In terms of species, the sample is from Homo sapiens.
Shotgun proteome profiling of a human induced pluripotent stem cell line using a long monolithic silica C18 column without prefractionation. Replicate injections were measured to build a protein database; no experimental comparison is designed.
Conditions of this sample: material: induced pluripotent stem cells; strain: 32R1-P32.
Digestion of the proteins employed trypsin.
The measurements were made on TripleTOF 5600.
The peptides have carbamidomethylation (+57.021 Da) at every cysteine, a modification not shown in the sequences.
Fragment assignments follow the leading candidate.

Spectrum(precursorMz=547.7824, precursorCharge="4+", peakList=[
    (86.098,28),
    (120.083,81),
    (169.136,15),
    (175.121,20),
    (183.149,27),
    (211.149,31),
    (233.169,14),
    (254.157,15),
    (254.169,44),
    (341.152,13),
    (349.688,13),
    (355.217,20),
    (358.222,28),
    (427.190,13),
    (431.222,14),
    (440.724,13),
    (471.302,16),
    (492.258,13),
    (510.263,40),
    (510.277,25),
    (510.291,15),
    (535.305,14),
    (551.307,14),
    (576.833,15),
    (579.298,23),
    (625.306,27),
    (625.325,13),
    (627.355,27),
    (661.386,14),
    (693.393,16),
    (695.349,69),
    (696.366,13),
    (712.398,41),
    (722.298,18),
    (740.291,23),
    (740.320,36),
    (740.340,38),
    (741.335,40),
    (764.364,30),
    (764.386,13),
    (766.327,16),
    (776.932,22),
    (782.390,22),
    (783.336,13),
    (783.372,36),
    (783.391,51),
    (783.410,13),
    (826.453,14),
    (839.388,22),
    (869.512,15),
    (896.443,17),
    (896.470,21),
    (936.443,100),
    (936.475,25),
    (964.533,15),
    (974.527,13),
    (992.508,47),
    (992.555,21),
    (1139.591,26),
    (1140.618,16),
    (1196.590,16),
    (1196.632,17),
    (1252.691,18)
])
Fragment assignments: [(86.098, "immonium L/I"), (120.083, "immonium F"), (175.121, "y(1)"), (254.157, "b(2)"), (431.222, "b(8)-18^2+"), (492.258, "y(4)-18"), (510.263, "y(4)"), (625.306, "y(5)"), (695.349, "b(6)"), (722.298, "y(6)-18"), (740.320, "y(6)"), (764.364, "b(7)-18"), (782.390, "b(7)"), (839.388, "y(7)"), (936.443, "y(8)"), (992.508, "b(9)"), (1139.591, "b(10)"), (1196.590, "y(10)"), (1252.691, "b(11)")]
Top candidate: RPTPQDSPIFLPVDDTSFR
Reliability: very high
Modified residues: none
Bond coverage: 11 of 18
Source protein: Fatty acid synthase (FASN, P49327)
Position in protein: 1405-1423
Protein's organism: Homo sapiens
Observed mass: 2187.100 Da
Order not fixed by the main ion series: R1-P2, T3-D6, P8-I9, T16-F18